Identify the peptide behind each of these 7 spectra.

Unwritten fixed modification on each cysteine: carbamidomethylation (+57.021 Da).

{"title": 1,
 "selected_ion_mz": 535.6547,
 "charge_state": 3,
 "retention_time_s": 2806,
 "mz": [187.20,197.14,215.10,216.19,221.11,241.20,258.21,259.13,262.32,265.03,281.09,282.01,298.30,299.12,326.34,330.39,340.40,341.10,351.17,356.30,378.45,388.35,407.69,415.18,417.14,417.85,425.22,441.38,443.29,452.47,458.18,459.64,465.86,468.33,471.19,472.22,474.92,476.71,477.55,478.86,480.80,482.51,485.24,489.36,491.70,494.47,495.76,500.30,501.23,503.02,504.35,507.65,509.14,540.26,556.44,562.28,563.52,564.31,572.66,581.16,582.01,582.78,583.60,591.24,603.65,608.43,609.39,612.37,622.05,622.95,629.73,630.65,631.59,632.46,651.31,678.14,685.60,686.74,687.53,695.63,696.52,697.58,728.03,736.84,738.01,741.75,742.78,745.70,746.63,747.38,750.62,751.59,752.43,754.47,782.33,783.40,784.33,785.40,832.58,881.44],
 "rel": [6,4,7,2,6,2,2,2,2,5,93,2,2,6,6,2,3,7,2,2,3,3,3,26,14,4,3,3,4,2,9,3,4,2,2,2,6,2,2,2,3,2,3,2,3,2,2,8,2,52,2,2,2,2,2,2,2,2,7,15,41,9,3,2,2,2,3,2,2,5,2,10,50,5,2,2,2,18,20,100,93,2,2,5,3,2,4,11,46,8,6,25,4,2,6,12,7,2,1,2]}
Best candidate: LTEVLTDSHVK[Label:2H(4)]VQK[Label:2H(4)]
Confidence: near certain, 99%
Competing matches: none found
Peak identities:
mz,ion
609.39,y5
417.14,y7++
582.01,y10++
631.59,y11++
695.63,y12++
215.10,b2
443.29,b4
415.18,a4
746.63,y6 or y13++

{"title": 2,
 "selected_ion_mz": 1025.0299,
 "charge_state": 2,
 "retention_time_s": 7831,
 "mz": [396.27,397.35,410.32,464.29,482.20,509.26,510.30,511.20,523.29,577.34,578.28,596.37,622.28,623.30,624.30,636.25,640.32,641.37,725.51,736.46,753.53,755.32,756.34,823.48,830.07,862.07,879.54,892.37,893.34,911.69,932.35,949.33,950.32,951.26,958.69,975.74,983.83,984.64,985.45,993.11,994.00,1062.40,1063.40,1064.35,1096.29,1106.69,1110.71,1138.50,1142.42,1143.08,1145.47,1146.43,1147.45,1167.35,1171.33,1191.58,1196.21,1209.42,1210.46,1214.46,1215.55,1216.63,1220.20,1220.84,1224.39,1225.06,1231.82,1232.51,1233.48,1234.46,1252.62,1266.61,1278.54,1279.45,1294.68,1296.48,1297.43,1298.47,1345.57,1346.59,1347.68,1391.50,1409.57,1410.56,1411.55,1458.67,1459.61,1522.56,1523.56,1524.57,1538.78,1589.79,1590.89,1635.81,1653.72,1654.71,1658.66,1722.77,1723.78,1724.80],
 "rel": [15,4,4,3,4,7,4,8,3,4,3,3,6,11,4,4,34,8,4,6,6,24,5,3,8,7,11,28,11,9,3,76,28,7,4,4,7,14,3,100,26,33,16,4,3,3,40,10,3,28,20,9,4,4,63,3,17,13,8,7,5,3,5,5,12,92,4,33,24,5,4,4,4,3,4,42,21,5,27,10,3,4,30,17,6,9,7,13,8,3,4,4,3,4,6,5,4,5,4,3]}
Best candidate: NIVSLLLSM[Oxidation]LGHDEDNTR[Label:13C(6)]
Confidence: very likely, 90%
Competing matches: none found
Peak identities:
mz,ion
511.20,y4
755.32,y6
892.37,y7
949.33,y8
1062.40,y9
1209.42,y10
1296.48,y11
1409.57,y12
1522.56,y13
1722.77,y15
911.69,y16++
753.53,b7
1294.68,b12
1538.78,b14
1653.72,b15
932.35,y8-NH3
1191.58,y10-H2O
1278.54,y11-H2O
509.26,b5-H2O
736.46,b7-NH3
823.48,b8-NH3
725.51,a7
1266.61,a12
396.27,y3 or b4-H2O
623.30,b6-NH3 or y5-NH3
640.32,y5 or b6
756.34,y6 M+1
893.34,y7 M+1
950.32,y8 M+1
1063.40,y9 M+1
1210.46,y10 M+1
1297.43,y11 M+1
1410.56,y12 M+1
1523.56,y13 M+1
1654.71,b15 M+1
1723.78,y15 M+1

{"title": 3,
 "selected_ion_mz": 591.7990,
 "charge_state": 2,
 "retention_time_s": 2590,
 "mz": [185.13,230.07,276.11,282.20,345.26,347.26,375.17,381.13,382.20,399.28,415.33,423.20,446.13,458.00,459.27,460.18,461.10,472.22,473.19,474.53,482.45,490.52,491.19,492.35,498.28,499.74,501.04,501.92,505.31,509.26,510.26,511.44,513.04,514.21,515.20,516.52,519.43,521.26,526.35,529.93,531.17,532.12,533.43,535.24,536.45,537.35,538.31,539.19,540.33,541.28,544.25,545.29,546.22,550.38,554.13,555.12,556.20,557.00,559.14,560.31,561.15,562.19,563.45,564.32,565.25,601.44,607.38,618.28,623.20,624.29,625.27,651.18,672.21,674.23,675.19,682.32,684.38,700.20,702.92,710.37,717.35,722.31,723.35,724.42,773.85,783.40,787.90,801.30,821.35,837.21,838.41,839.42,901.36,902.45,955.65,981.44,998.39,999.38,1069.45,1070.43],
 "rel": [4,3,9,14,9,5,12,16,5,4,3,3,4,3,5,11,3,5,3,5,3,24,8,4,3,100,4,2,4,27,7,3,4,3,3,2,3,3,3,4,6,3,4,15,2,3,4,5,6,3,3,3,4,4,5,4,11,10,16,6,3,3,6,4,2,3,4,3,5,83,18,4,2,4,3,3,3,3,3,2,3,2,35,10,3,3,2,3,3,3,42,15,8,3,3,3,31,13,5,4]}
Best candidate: LACDVDQVTR[Label:13C(6)]
Confidence: near certain, 99%
Competing matches: none found
Peak identities:
mz,ion
282.20,y2
381.13,y3
509.26,y4
624.29,y5
723.35,y6
838.41,y7
998.39,y8
499.74,y8++
1069.45,y9
535.24,y9++
185.13,b2
345.26,b3
460.18,b4
559.14,b5
674.23,b6
901.36,b8
821.35,y7-NH3
981.44,y8-NH3
382.20,y3 M+1
461.10,b4 M+1
510.26,y4 M+1
560.31,b5 M+1
625.27,y5 M+1
724.42,y6 M+1
839.42,y7 M+1
902.45,b8 M+1
999.38,y8 M+1

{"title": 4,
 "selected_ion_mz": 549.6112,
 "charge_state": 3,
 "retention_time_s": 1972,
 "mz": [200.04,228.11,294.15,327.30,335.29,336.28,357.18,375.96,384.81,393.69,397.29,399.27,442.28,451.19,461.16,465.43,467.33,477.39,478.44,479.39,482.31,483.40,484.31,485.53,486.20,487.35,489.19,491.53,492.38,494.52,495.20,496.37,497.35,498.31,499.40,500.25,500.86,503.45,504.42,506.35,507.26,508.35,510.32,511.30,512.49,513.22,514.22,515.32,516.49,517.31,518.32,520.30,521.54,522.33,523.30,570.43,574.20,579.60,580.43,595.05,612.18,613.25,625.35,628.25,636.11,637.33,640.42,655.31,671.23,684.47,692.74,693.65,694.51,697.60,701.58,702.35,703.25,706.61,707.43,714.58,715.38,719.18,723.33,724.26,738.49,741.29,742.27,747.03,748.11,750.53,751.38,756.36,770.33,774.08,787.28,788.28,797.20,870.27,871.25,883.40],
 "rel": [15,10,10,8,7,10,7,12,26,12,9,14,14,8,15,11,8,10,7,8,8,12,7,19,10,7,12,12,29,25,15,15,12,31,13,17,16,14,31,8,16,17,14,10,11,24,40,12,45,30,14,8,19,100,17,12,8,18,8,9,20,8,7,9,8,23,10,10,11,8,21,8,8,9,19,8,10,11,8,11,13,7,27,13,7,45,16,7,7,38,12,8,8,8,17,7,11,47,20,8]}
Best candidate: M[Oxidation]PEDGLSDDK[Label:13C(6)15N(2)]K[Label:13C(6)15N(2)]PFK[Label:13C(6)15N(2)]
Confidence: near certain, 99%
Competing matches: none found
Peak identities:
mz,ion
399.27,y3
451.19,y7++
637.33,y11++
750.53,y13++
489.19,b4
747.03,b13++
498.31,b13+++

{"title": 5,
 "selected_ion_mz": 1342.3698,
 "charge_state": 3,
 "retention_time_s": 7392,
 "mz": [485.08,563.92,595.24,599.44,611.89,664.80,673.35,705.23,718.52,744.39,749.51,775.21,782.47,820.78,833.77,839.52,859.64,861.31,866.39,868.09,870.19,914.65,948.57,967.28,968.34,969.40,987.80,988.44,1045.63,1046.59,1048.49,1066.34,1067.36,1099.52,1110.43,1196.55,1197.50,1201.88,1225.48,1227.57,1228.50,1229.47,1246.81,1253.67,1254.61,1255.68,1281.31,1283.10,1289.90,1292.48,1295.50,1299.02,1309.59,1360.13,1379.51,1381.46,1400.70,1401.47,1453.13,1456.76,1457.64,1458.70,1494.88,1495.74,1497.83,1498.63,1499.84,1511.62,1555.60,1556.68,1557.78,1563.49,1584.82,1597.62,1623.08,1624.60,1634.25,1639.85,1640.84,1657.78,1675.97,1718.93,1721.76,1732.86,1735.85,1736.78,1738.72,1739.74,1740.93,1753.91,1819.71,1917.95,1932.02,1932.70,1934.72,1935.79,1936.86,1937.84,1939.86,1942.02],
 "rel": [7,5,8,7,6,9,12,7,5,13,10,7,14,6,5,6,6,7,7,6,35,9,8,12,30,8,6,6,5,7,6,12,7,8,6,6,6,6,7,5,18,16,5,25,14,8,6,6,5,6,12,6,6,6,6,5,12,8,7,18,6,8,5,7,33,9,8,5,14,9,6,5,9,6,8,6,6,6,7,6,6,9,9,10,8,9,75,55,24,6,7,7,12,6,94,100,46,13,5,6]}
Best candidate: FLPR[Label:13C(6)15N(4)]EEGPYEVEVTYDGVPVPGSPFPLEAVAPTK[Label:13C(6)15N(2)]PSK[Label:13C(6)15N(2)]
Confidence: near certain, 99%
Competing matches: none found
Peak identities:
mz,ion
673.35,y6
744.39,y7
914.65,y9
1253.67,y12
1400.70,y13
1497.83,y14
749.51,y14++
1584.82,y15
1738.72,y17
870.19,y17++
782.47,b6
839.52,b7
1099.52,b9
1228.50,b10
664.80,b11++
1456.76,b12
1555.60,b13
1819.71,b15
1934.72,b16
1721.76,y17-NH3
1309.59,b11-H2O
968.34,y19++ or b16++
1229.47,b10 M+1
1254.61,y12 M+1
1457.64,b12 M+1
1498.63,y14 M+1
1556.68,b13 M+1
1739.74,y17 M+1
1935.79,b16 M+1

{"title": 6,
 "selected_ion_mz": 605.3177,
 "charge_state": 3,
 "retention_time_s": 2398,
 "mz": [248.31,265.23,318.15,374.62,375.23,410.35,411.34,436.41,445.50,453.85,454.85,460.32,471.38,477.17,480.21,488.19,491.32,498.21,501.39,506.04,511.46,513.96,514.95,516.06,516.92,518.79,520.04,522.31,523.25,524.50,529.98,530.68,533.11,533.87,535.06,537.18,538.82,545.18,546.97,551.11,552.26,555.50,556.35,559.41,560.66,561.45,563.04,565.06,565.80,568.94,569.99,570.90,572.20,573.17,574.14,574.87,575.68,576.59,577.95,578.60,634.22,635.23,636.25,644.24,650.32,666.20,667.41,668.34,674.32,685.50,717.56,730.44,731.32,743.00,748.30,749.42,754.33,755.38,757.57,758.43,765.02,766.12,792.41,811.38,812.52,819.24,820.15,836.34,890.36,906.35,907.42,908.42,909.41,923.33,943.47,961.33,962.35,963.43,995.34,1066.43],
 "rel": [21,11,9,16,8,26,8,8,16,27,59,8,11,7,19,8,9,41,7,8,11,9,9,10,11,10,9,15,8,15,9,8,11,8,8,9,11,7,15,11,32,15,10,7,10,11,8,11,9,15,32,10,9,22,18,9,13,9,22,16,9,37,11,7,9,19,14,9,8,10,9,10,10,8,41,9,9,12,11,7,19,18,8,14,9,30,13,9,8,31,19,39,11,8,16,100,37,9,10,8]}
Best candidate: HQQQLLASPGSSTVDNK[Label:2H(4)]
Confidence: near certain, 99%
Competing matches: none found
Peak identities:
mz,ion
265.23,y2
754.33,y7
811.38,y8
908.42,y9
454.85,y9++
995.34,y10
498.21,y10++
1066.43,y11
635.23,b5
318.15,b5++
748.30,b6
374.62,b6++
410.35,b7++
906.35,b8
453.85,b8++
530.68,b10++
890.36,y9-H2O
636.25,b5 M+1
749.42,b6 M+1
812.52,y8 M+1
907.42,b8 M+1
909.41,y9 M+1

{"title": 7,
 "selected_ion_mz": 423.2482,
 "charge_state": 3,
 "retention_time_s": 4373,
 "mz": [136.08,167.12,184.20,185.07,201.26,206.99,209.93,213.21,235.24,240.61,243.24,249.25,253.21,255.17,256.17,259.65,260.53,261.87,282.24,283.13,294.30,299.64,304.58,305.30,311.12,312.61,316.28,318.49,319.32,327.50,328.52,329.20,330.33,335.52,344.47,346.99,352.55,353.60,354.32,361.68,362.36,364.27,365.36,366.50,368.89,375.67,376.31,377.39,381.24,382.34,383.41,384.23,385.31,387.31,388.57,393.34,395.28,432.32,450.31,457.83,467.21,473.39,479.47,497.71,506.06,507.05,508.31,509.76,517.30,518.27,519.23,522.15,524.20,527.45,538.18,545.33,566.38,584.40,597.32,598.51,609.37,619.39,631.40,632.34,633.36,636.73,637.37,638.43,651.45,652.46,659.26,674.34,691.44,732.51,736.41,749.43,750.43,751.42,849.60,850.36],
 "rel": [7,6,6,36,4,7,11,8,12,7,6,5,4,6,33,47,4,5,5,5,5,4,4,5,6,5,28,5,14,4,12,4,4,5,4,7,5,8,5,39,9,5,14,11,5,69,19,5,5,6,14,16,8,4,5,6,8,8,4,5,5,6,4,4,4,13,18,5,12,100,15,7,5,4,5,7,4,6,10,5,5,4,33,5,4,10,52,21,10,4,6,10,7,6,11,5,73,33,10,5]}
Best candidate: VR[Label:13C(6)15N(4)]ELELVYAR[Label:13C(6)15N(4)]
Confidence: near certain, 99%
Competing matches: none found
Peak identities:
mz,ion
185.07,y1
256.17,y2
518.27,y4
259.65,y4++
631.40,y5
316.28,y5++
395.28,b3
508.31,b4
637.37,b5
319.32,b5++
750.43,b6
375.67,b6++
849.60,b7
507.05,b8++
136.08,imm. Y
519.23,y4 M+1
632.34,y5 M+1
638.43,b5 M+1
751.42,b6 M+1

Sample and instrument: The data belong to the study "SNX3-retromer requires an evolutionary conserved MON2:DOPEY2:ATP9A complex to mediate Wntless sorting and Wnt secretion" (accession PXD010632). Species of origin: Homo sapiens. The sample: strain: RPE-1; material: cell lysate; extract: GFP nanotrap immunoprecipitation; silac channels: GFP (light), GFP-SNX3 (medium), GFP-SNX12 (heavy). Protein cleavage by trypsin. The mass spectrometer used was LTQ Orbitrap Velos, with CID as the fragmentation method. Fragment m/z values are accurate only to about 0.5.